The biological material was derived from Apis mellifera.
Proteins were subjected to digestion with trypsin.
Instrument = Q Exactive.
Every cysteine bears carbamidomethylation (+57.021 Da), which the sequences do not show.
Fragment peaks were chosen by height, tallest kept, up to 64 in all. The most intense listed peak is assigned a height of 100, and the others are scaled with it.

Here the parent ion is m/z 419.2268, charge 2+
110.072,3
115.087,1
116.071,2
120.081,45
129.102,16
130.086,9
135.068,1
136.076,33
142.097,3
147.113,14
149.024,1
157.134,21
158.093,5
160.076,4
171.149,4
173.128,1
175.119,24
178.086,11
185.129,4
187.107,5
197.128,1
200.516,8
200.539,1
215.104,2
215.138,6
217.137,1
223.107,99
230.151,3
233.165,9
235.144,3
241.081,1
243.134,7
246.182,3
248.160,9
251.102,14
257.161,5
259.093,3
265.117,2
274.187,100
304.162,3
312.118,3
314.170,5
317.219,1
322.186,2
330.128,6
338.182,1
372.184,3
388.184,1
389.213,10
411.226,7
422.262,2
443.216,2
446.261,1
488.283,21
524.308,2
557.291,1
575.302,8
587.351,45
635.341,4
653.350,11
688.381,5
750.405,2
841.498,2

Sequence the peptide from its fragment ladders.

The precursor at m/z 419.2268 with charge 2+ has a neutral mass of 836.439 Da.

The y ions, taken from the C-terminus, build up from water plus a proton (19.018):
y1 175.119: +156.101 = R
y2 274.187: +99.068 = V
y3 389.213: +115.026 = D
y4 488.283: +99.070 = V
y5 587.351: +99.068 = V
Spacing between the final y ion and MH+: 250.10 = perhaps S + Y (order unknown)

What the steps support is [gap 250.10]VVDVR; they leave the rest open.

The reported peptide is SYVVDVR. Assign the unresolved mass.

- SY: calculated 250.095, observed 250.10
Total: 836.439 Da calculated, 836.439 Da from the precursor.

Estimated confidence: high
Assignments: 274.187: y2; 223.107: a2; 587.351: y5; 136.076: Y immonium; 175.119: y1; 488.283: y4; 251.102: b2; 389.213: y3; 314.170: int VVD; 257.161: y2-NH3; 158.093: y1-NH3; 187.107: int VD-CO; 372.184: y3-NH3; 215.104: int VD